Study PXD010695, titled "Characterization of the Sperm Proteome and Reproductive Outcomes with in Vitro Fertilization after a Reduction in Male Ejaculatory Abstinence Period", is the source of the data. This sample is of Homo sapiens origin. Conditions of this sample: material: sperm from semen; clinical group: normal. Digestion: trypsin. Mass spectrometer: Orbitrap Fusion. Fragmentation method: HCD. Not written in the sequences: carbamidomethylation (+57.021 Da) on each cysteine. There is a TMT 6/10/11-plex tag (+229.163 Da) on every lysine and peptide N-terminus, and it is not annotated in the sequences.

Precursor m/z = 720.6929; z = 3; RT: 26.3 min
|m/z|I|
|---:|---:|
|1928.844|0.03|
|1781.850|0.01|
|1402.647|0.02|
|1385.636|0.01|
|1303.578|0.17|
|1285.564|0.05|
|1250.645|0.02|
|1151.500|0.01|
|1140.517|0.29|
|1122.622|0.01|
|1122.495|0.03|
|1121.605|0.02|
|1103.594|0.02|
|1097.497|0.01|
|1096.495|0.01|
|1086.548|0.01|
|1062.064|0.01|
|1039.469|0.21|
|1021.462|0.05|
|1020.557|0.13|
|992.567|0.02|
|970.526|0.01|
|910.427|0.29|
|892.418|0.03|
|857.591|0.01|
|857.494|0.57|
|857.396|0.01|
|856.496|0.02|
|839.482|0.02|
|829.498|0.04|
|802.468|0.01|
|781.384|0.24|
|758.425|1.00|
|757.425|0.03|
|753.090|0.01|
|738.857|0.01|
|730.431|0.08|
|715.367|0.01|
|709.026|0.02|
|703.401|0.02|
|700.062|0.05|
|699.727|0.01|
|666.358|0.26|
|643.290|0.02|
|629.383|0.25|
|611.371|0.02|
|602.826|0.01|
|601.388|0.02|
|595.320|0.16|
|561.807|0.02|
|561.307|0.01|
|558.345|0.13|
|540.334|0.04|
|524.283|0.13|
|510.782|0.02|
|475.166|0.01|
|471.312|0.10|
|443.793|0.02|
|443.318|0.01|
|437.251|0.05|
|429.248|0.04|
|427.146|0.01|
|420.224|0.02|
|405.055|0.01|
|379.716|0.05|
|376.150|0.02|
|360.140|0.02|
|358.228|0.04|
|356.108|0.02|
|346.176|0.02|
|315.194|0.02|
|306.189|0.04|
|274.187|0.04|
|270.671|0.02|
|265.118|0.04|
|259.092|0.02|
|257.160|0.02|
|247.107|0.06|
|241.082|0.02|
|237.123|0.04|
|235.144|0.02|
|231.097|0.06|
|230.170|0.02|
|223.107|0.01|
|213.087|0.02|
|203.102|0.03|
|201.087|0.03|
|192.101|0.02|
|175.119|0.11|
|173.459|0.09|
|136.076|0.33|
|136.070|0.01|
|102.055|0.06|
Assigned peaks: 175.119 = y1 +R, 274.187 = y2 +V, 437.251 = y3 +Y, 524.283 = y4 +S, 595.320 = y5 +A, 666.358 = y6 +A, 781.384 = y7 +D, 910.427 = y8 +E, 1039.469 = y9 +E, 1140.517 = y10 +T, 1303.578 = y11 +Y, 1402.647 = y12 +V, 358.228 = b2 +GA, 471.312 = b3 +I, 558.345 = b4 +S, 629.383 = b5 +A, 758.425 = b6 +E, 857.494 = b7 +V, 1020.557 = b8 +Y, 1121.605 = b9 +T, 1250.645 = b10 +E, 257.160 = y2-17, 420.224 = y3-17, 892.418 = y8-18, 1021.462 = y9-18, 1285.564 = y11-18, 643.290 = y11-18^2, 540.334 = b4-18, 611.371 = b5-18, 839.482 = b7-18, 1103.594 = b9-18, 443.318 = a3, 601.388 = a5, 730.431 = a6, 829.498 = a7, 992.567 = a8, 201.087 = internal AE, 203.102 = internal TE-28, 213.087 = internal TE-18, 231.097 = internal TE, 237.123 = internal YT-28, 241.082 = internal EE-18, 247.107 = internal YT-18, 259.092 = internal EE, 265.118 = internal YT, 360.140 = internal TEE, 475.166 = internal TEED, 102.055 = immonium E, 136.076 = immonium Y, 230.170 = tag ion
Peptide candidates:
#1 GAISAEVYTEEDAASYVR (99%)
PTMs: only the fixed ones; Formula: C91[13C]4H147N22[15N]O34; Calculated mass: 2159.0585 Da; Precursor mass error: -0.8 ppm; Matched intensity: 86%; Backbone bonds with an ion: 16 of 17; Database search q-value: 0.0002; Species: Homo sapiens; Measured neutral mass: 2159.057 Da; Residues the ladder does not order: G1-A2